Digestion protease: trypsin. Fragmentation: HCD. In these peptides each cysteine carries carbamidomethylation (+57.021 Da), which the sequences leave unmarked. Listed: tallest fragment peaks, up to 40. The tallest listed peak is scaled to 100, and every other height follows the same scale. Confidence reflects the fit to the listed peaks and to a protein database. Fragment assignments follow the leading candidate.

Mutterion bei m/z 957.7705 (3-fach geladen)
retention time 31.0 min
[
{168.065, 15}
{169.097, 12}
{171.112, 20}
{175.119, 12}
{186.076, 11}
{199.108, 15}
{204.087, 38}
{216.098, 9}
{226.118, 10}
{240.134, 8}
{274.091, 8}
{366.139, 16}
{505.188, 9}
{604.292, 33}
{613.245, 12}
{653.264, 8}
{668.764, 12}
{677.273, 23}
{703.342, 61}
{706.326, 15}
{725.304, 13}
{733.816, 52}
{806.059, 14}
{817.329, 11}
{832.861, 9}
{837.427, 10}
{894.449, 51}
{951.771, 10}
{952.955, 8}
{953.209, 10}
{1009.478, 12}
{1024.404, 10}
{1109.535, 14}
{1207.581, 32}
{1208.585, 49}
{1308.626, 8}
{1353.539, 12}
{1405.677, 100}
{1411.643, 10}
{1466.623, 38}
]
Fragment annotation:
175.119,y1
837.427,y7
894.449,y8
1009.478,y9
1207.581,y11
604.292,y11^2+
1308.626,y12
1405.677,y13
703.342,y13^2+
653.264,b6
1024.404,b9
613.245,b11^2+
1353.539,b12
677.273,b12^2+
1466.623,b13
733.816,b13^2+
832.861,b15^2+
668.764,b12-17^2+
725.304,b13-17^2+
216.098,a2
951.771,precursor-18^3+
171.112,int. PT-28
199.108,int. PT
Leading candidate: ENNSAHNEQNSQIPTPTDGPSFTVMR, fairly high
Matched intensity: 68%
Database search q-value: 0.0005
Neutral mass: 2870.290 Da